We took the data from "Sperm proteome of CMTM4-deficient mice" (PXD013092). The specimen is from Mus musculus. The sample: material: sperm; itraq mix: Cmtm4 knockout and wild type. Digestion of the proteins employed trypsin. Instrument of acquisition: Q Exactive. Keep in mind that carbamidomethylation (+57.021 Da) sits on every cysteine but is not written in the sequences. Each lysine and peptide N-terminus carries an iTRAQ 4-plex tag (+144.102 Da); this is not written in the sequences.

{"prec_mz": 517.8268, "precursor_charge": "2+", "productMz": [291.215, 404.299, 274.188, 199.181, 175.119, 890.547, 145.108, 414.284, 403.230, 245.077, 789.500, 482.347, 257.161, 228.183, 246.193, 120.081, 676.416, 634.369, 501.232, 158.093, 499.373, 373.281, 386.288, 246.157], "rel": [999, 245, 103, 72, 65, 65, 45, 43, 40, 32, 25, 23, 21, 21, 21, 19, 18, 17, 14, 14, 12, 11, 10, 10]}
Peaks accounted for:
ion	m/z
y1 +R	175.119
y5	676.416
y6 +L	789.500
b1 +T	246.157
b4 +LFQ	634.369
y1-NH3	158.093
F immonium	120.081
cleaved tag	145.108
Match: TLFQLLR
Reliability: 0.90
Modified residues: only the fixed ones
Molecular formula: C46[13C]3H83N12[15N]O11
Calculated monoisotopic mass: 1033.6406 Da
Explained intensity: 11%
Backbone bonds with an ion: 4 of 6
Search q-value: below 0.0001
Protein match: NADH dehydrogenase [ubiquinone] 1 beta subcomplex subunit 1 (Ndufb1, P0DN34)
Species: Mus musculus
Measured neutral mass: 1033.639 Da